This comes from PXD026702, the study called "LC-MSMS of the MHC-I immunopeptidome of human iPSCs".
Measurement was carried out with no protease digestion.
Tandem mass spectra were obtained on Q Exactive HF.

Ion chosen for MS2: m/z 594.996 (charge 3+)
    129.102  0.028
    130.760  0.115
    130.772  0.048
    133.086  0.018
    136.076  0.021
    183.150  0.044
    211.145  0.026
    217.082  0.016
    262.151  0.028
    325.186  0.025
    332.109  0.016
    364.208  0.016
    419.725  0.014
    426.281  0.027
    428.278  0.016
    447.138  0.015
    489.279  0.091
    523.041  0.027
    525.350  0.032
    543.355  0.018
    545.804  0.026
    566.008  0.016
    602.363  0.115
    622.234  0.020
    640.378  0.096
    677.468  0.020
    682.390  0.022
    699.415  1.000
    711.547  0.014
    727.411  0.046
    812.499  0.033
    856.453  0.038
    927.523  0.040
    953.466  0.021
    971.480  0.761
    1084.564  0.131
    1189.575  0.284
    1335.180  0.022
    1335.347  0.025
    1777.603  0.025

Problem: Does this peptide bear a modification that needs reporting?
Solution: No, none to report.

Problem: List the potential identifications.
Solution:
1. IRGVVDSEDLPLNISR	fairly high
2. IRGVVDSEDIPLNLSR	very low
These differ only by I and L, which have the same mass.

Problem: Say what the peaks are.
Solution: 262.15 y2, 489.28 y4, 602.36 y5, 699.42 y6, 812.50 y7, 927.52 y8, 426.28 b4, 525.35 b5, 640.38 b6, 727.41 b7, 364.21 b7²⁺, 856.45 b8, 971.48 b9, 1084.56 b10, 682.39 y6-NH3, 419.73 b8-H2O²⁺, 953.47 b9-H2O, 183.15 int. LP-CO, 211.15 int. LP, 217.08 int. SE, 325.19 int. PLN, 332.11 int. DSE, 447.14 int. DSED

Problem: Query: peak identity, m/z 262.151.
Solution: m/z 262.151 is assigned as y2, that is, the last 2 residues (SR), charge 1+.

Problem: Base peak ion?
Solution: Peak at m/z 699.415, assigned y6: the last 6 residues (PLNISR), charge 1+.